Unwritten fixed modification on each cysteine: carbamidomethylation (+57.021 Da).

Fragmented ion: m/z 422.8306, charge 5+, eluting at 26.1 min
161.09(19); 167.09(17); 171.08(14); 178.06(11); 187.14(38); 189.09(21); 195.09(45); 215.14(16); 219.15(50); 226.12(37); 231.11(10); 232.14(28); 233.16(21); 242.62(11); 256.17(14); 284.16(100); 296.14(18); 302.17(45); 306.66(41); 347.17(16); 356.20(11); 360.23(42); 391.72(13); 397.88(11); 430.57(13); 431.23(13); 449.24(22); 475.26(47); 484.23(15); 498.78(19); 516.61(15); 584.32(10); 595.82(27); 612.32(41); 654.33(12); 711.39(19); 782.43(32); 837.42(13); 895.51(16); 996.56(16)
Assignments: 284.16 [b3-H2O] | 475.26 [y4] | 195.09 [int GH] | 302.17 [b3] | 360.23 [y3] | 306.66 [y5++] | 612.32 [y5] | 187.14 [int TI-CO] | 226.12 [int PQ] | 782.43 [y7] | 595.82 [y11++] | 449.24 [b4] | 189.09 [b2] | 161.09 [a2] | 711.39 [y6] | 498.78 [y9++] | 296.14 [int GHT] | 167.09 [int GH-CO] | 996.56 [y9] | 895.51 [y8] | 215.14 [int TI] | 171.08 [b2-H2O] | 430.57 [y12+++] | 391.72 [y7++] | 431.23 [b4-H2O] | 356.20 [y6++]
Potential peptides: {"STIFPQFVGHTIAVHDGRK": "very strong"}
Modifications: none | Molecular formula: C96H148N28O26 | Calculated mass: 2109.1120 Da | Intensity explained: 76% | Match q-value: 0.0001 | Measured neutral mass: 2109.117 Da | Residues whose order the peaks leave open: S1-T2, P5-F7, G9-H10, G17-K19

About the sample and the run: Species sampled: Roseburia intestinalis L1-82. Conditions of this sample: strain: L1-82; genome: PRJNA30005; medium: YCFA with 0.5% glucose; time: mid-exponential phase. Proteins were proteolysed with trypsin. Measured on Q Exactive (HCD).